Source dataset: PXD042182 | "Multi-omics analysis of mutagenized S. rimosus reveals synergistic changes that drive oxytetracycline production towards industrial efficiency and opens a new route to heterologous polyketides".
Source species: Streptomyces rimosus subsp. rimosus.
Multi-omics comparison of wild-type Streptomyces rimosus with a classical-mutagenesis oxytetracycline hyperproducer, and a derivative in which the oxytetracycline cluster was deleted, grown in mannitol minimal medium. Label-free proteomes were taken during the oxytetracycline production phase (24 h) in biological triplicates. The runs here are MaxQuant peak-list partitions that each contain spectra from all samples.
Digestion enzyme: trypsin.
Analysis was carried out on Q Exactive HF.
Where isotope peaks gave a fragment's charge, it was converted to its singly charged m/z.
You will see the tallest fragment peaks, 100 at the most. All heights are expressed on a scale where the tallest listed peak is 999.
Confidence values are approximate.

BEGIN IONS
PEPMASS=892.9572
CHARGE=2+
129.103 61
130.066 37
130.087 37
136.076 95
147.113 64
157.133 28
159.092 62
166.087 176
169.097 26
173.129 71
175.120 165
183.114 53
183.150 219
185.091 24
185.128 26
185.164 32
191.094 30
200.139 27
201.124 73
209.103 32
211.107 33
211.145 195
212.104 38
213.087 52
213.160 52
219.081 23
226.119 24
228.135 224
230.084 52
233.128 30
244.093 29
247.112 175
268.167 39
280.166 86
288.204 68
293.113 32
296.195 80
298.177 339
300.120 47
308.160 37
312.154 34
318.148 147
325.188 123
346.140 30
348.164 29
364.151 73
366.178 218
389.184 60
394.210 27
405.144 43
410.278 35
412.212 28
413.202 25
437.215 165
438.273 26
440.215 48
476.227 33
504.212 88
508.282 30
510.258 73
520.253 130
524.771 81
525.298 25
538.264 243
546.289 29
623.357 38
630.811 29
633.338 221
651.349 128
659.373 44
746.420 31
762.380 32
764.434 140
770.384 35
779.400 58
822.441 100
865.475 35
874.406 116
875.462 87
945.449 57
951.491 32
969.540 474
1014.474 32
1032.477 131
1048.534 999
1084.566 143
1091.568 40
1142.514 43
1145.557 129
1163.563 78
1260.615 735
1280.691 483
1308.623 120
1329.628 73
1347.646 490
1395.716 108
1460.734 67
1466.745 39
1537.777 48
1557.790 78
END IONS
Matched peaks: [(175.120, "y1"), (288.204, "y2"), (546.289, "y4"), (659.373, "y5"), (822.441, "y6"), (1048.534, "y8"), (524.771, "y8++"), (1163.563, "y9"), (1260.615, "y10"), (630.811, "y10++"), (1347.646, "y11"), (1460.734, "y12"), (1557.790, "y13"), (779.400, "y13++"), (228.135, "b2"), (325.188, "b3"), (438.273, "b4"), (1145.557, "y9-H2O"), (1329.628, "y11-H2O"), (770.384, "y13-H2O++"), (211.107, "b2-NH3"), (308.160, "b3-NH3"), (508.282, "b5-NH3"), (200.139, "a2"), (410.278, "a4"), (280.166, "internal PLS-H2O"), (298.177, "internal PLS"), (300.120, "internal SPD"), (413.202, "internal LSPD"), (510.258, "internal PLSPD"), (136.076, "Y immonium")]
Call: INPLSPDPEYIEELR, secure
Mods: none; Mass error: +0.3 ppm; Protein: Pyrethroid hydrolase (pytH1, A0ABY3ZBW1); Taxon: Streptomyces rimosus; Observed mass: 1783.900 Da; Residues whose order the peaks leave open: I1-N2, P8-E9